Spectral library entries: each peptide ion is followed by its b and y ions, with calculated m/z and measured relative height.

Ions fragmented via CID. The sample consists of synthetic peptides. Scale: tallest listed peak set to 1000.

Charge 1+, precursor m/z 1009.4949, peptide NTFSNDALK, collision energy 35
331.23 (291) [y3]
363.17 (85) [b3]
446.26 (303) [y4]
450.20 (69) [b4]
560.30 (231) [y5]
564.24 (56) [b5]
647.34 (768) [y6]
679.27 (350) [b6]
750.31 (397) [b7]
794.40 (1000) [y7]
863.39 (396) [b8]
895.45 (361) [y8]

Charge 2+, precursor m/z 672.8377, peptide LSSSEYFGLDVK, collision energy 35
201.12 (62) [b2]
246.18 (201) [y2]
288.16 (13) [b3]
361.21 (298) [y3]
375.19 (28) [b4]
421.23 (14) [y7 2+]
474.29 (101) [y4]
485.75 (11) [y8 2+]
504.23 (145) [b5]
529.26 (27) [y9 2+]
531.31 (606) [y5]
572.78 (230) [y10 2+]
616.30 (106) [y11 2+]
667.29 (1) [b6]
678.38 (303) [y6]
814.36 (126) [b7]
841.45 (1000) [y7]
871.38 (60) [b8]
970.49 (302) [y8]
984.47 (163) [b9]
1057.52 (275) [y9]
1099.49 (233) [b10]
1144.55 (701) [y10]
1198.56 (90) [b11]
1231.58 (150) [y11]

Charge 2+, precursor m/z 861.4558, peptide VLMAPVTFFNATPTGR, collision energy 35
333.19 (11) [y3]
344.20 (115) [b3]
415.24 (187) [b4]
430.24 (518) [y4]
432.22 (16) [y8 2+]
512.29 (23) [b5]
531.29 (260) [y5]
556.28 (5) [y10 2+]
602.33 (95) [y6]
611.36 (86) [b6]
654.34 (425) [y12 2+]
689.86 (292) [y13 2+]
712.41 (61) [b7]
716.37 (183) [y7]
755.38 (227) [y14 2+]
859.47 (1) [b8]
1006.54 (65) [b9]
1010.51 (176) [y9]
1111.55 (226) [y10]
1120.59 (41) [b10]
1191.62 (139) [b11]
1210.62 (53) [y11]
1292.67 (212) [b12]
1307.67 (1000) [y12]
1378.71 (90) [y13]
1389.72 (3) [b13]
1490.77 (7) [b14]
1509.75 (38) [y14]
1547.79 (10) [b15]

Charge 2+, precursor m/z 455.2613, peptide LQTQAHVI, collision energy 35
132.10 (4) [y1]
220.14 (1) [y4 2+]
231.17 (35) [y2]
242.15 (431) [b2]
284.17 (4) [y5 2+]
334.69 (8) [y6 2+]
340.18 (49) [b6 2+]
343.20 (54) [b3]
368.23 (56) [y3]
389.71 (336) [b7 2+]
398.72 (112) [y7 2+]
439.27 (82) [y4]
471.26 (14) [b4]
542.29 (25) [b5]
567.32 (90) [y5]
668.37 (1000) [y6]
679.35 (53) [b6]
778.42 (39) [b7]
796.43 (20) [y7]

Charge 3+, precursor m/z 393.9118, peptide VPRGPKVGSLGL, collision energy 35
132.10 (131) [y1]
189.12 (215) [y2]
197.13 (35) [b2]
254.16 (21) [b5 2+]
302.21 (38) [y3]
318.20 (125) [b6 2+]
337.22 (112) [y7 2+]
353.23 (19) [b3]
367.74 (3) [b7 2+]
385.74 (380) [y8 2+]
389.24 (28) [y4]
410.25 (3) [b4]
414.25 (5) [y9 2+]
439.76 (36) [b9 2+]
446.26 (6) [y5]
492.30 (10) [y10 2+]
496.31 (583) [b10 2+]
524.82 (1000) [b11 2+]
540.83 (81) [y11 2+]
545.33 (43) [y6]
635.40 (2) [b6]
673.42 (55) [y7]

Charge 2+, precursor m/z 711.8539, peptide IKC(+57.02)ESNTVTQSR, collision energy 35
242.19 (91) [b2]
262.15 (57) [y2]
346.19 (1) [y6 2+]
390.21 (62) [y3]
402.22 (114) [b3]
403.21 (18) [y7 2+]
417.19 (5) [b7 2+]
491.26 (375) [y4]
511.25 (1) [y9 2+]
517.25 (2) [b9 2+]
531.26 (39) [b4]
581.28 (1) [b10 2+]
590.33 (148) [y5]
591.26 (68) [y10 2+]
618.29 (24) [b5]
624.80 (4) [b11 2+]
655.31 (562) [y11 2+]
691.37 (182) [y6]
732.33 (30) [b6]
805.42 (163) [y7]
833.38 (31) [b7]
892.45 (379) [y8]
932.45 (113) [b8]
1021.49 (309) [y9]
1033.50 (36) [b9]
1161.56 (41) [b10]
1181.52 (1000) [y10]
1248.59 (19) [b11]
1309.62 (3) [y11]

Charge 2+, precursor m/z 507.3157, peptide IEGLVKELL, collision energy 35
243.13 (395) [b2]
245.19 (46) [y2]
300.16 (107) [b3]
301.20 (14) [y5 2+]
374.23 (20) [y3]
385.23 (165) [b7 2+]
386.25 (23) [y7 2+]
413.24 (168) [b4]
441.77 (316) [b8 2+]
450.77 (40) [y8 2+]
502.32 (105) [y4]
512.31 (36) [b5]
601.39 (377) [y5]
640.40 (59) [b6]
714.48 (39) [y6]
769.45 (101) [b7]
771.50 (1000) [y7]
882.53 (398) [b8]
900.54 (66) [y8]

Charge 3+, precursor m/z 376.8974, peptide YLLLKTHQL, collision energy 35
132.10 (8) [y1]
199.11 (20) [y3 2+]
260.16 (25) [y2]
277.15 (126) [b2]
313.68 (12) [y5 2+]
316.21 (7) [b5 2+]
366.74 (1) [b6 2+]
370.23 (42) [y6 2+]
390.24 (10) [b3]
397.22 (3) [y3]
426.77 (1000) [y7 2+]
435.27 (18) [b7 2+]
483.31 (251) [y8 2+]
498.27 (19) [y4]
499.30 (47) [b8 2+]
503.32 (4) [b4]
626.36 (21) [y5]
631.42 (1) [b5]
732.47 (1) [b6]
739.45 (8) [y6]
852.53 (1) [y7]
869.52 (1) [b7]

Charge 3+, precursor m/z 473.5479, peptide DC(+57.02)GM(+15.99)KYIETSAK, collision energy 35
147.11 (109) [y1]
153.09 (8) [y3 2+]
218.15 (29) [y2]
268.14 (28) [y5 2+]
276.06 (161) [b2]
305.18 (56) [y3]
324.68 (38) [y6 2+]
333.09 (43) [b3]
386.14 (184) [b6 2+]
406.21 (199) [y7 2+]
406.23 (199) [y4]
442.69 (735) [b7 2+]
470.26 (4) [y8 2+]
480.12 (29) [b4]
507.21 (76) [b8 2+]
535.27 (428) [y5]
543.78 (106) [y9 2+]
572.29 (1000) [y10 2+]
601.25 (83) [b10 2+]
608.22 (103) [b5]
636.77 (264) [b11 2+]
648.36 (154) [y6]
652.30 (106) [y11 2+]
771.28 (84) [b6]
811.42 (29) [y7]
884.36 (15) [b7]
939.51 (8) [y8]
1013.41 (6) [b8]
1143.57 (2) [y10]